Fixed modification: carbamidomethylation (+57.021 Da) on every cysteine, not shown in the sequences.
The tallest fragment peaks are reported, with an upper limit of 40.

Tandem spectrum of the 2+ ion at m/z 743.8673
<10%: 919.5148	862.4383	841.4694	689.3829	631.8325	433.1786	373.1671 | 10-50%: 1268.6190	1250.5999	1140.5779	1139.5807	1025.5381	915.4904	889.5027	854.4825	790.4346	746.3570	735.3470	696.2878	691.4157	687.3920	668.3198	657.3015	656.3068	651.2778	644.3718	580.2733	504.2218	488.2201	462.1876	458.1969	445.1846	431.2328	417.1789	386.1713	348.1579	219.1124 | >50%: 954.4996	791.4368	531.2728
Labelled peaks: y4 644.3718, y5 +F 791.4368, y6 +Y 954.4996, y7 +A 1025.5381, y8 +N 1139.5807, y9 +E 1268.6190, b2 +FA 219.1124, b3 +E 348.1579, b6 +NAY 696.2878, y9-H2O 1250.5999, precursor-NH3 2+ 735.3470
Sequence: FAENAYFIK[Succinyl]QR - 90%
Formula: C69H99N17O20; Intensity explained: 48%; Measured neutral mass: 1485.720 Da; Residues the ladder does not order: F1-A2, I8-R11

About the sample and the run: The proteins underwent trypsin digestion.